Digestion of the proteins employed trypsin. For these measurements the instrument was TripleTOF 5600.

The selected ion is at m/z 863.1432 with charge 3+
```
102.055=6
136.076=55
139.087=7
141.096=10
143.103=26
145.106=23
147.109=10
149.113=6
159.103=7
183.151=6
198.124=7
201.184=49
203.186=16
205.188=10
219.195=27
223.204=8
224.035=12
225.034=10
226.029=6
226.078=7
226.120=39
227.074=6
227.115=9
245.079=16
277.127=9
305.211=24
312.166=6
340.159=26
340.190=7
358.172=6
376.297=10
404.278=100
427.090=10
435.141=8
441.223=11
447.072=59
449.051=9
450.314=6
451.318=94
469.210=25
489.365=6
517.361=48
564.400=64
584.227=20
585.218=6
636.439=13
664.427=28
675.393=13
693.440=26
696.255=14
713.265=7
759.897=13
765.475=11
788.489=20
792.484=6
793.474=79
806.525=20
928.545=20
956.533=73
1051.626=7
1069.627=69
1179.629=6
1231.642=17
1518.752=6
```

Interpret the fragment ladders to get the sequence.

Neutral mass 2586.408 Da (precursor m/z 863.1432, 3+).

We read the y series from the C-terminus, starting from water plus a proton (19.018):
y1 451.318: +432.300 = K(+304.21)
y2 564.400: +113.082 = L/I
y3 693.440: +129.040 = E
y4 806.525: +113.085 = L/I
y 1179.629: +373.104 = a gap, left open
Gap between the last y ion and the whole peptide (MH+): 1407.79 = a gap, left open

Reading from the N-terminal end, the b series starts at a proton (1.007):
b1 404.278: +403.271 = V with the terminal +304.21
b2 517.361: +113.083 = L/I
b3 664.427: +147.066 = F
b4 793.474: +129.047 = E
b5 956.533: +163.059 = Y
b6 1069.627: +113.094 = L/I

Given the precursor mass, the b ion at 1069.627 and the y ion at 1179.629 break bonds that are 339.17 apart: a gap, left open

These steps get as far as (itraq8)-VLFEYL(339.17 Da)(373.104 Da)LELK(itraq8), leaving the gaps open. I and L are not distinguished.

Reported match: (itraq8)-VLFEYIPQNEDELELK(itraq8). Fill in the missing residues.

339.17 = PQN (calculated 339.154)
373.104 = EDE (calculated 373.112)
Whole peptide: calculated 2586.404 Da, measured 2586.408.

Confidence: secure, 99%
Assignments: 102.06 [imm E], 136.08 [imm Y], 305.21 [intact tag], 340.16 [int PQN], 404.28 [b1], 451.32 [y1], 489.37 [a2], 517.36 [b2], 564.40 [y2], 584.23 [int PQNED], 636.44 [a3], 664.43 [b3], 693.44 [y3], 713.27 [int PQNEDE], 759.90 [y10²⁺], 765.48 [a4], 793.47 [b4], 806.53 [y4], 928.55 [a5], 956.53 [b5], 1069.63 [b6], 1179.63 [y7]